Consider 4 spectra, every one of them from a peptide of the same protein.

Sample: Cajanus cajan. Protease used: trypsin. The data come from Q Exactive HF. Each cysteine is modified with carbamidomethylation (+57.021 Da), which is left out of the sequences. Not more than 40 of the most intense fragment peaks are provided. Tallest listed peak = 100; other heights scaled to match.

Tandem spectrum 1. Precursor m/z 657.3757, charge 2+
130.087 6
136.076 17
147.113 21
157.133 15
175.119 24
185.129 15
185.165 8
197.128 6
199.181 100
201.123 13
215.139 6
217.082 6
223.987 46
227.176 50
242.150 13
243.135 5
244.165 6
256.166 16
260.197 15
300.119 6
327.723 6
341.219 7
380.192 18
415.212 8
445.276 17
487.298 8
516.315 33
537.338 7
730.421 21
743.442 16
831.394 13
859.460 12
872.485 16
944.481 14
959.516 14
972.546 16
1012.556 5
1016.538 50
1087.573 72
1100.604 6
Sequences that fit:
#1 LLAGSENLANALK | 99%
Explained peaks:
m/z 130.087: y1-NH3+
m/z 147.113: y1+
m/z 157.133: internal LA-CO
m/z 185.129: internal LA
m/z 199.181: a2+
m/z 217.082: internal SE
m/z 227.176: b2+
m/z 242.150: internal LAG
m/z 260.197: y2+
m/z 445.276: y4+
m/z 516.315: y5+
m/z 743.442: y7+
m/z 872.485: y8+
m/z 959.516: y9+
m/z 1016.538: y10+
m/z 1087.573: y11+

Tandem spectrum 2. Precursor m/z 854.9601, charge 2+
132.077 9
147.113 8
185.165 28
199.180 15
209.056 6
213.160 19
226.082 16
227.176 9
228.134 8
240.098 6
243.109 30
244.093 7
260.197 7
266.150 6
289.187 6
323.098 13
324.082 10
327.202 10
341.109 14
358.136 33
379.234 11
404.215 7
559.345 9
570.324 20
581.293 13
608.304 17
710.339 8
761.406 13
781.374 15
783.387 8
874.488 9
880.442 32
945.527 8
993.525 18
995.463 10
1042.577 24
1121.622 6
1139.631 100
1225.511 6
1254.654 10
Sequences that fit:
#1 VINQDPPALSDEAVIK | 99%
Explained peaks:
m/z 147.113: y1+
m/z 185.165: a2+
m/z 213.160: b2+
m/z 228.134: internal IN
m/z 243.109: internal NQ
m/z 244.093: internal QD
m/z 260.197: y2+
m/z 266.150: internal PPA
m/z 327.202: b3+
m/z 358.136: internal NQD
m/z 379.234: internal PPAL
m/z 559.345: y5+
m/z 570.324: y11++
m/z 581.293: internal PPALSD
m/z 761.406: y7+
m/z 874.488: y8+
m/z 945.527: y9+
m/z 1042.577: y10+
m/z 1121.622: y11-H2O+
m/z 1139.631: y11+
m/z 1254.654: y12+

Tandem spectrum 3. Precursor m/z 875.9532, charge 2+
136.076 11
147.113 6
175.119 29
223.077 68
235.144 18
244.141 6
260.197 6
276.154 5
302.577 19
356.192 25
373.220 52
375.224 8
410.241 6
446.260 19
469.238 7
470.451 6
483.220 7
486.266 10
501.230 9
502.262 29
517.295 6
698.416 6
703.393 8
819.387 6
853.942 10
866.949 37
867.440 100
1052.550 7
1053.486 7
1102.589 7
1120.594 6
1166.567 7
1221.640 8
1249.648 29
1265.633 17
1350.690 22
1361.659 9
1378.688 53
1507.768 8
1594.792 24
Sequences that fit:
#1 RSLEVISFTSEEPTR | 99%
Explained peaks:
m/z 175.119: y1+
m/z 244.141: b2+
m/z 356.192: y3-NH3+
m/z 373.220: y3+
m/z 469.238: b4-NH3+
m/z 486.266: b4+
m/z 502.262: y4+
m/z 517.295: b9++
m/z 698.416: b6+
m/z 819.387: y7+
m/z 866.949: precursor-H2O++
m/z 867.440: precursor-NH3++
m/z 1053.486: y9+
m/z 1102.589: b10-H2O+
m/z 1120.594: b10+
m/z 1166.567: y10+
m/z 1249.648: b11+
m/z 1265.633: y11+
m/z 1350.690: a12+
m/z 1361.659: b12-NH3+
m/z 1378.688: b12+
m/z 1507.768: y13+
m/z 1594.792: y14+

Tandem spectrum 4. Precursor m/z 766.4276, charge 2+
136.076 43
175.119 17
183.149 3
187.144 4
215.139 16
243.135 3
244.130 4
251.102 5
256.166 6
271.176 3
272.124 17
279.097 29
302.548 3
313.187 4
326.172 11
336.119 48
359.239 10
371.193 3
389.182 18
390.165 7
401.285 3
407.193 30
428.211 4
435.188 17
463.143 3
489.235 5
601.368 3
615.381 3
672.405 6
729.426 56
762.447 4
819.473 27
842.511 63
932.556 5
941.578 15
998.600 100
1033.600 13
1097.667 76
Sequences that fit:
#1 YDGVVGVLGAIEAIR | 99%
Explained peaks:
m/z 136.076: immonium Y
m/z 175.119: y1+
m/z 215.139: internal IE-CO
m/z 243.135: internal IE
m/z 251.102: a2+
m/z 256.166: internal GVV
m/z 271.176: y2-NH3+
m/z 272.124: internal DGV
m/z 279.097: b2+
m/z 313.187: internal GVVG
m/z 336.119: b3+
m/z 359.239: y3+
m/z 371.193: internal DGVV
m/z 407.193: a4+
m/z 435.188: b4+
m/z 601.368: y5+
m/z 672.405: y6+
m/z 729.426: y7+
m/z 842.511: y8+
m/z 941.578: y9+
m/z 998.600: y10+
m/z 1097.667: y11+

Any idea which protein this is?
Ureidoglycolate hydrolase (KK1_011704, A0A151TEL0).

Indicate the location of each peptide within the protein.
YDGVVGVLGAIEAIR (162-176), RSLEVISFTSEEPTR (187-201), LLAGSENLANALK (211-223), VINQDPPALSDEAVIK (399-414).

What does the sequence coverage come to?
59 of the 488 residues, or 12%.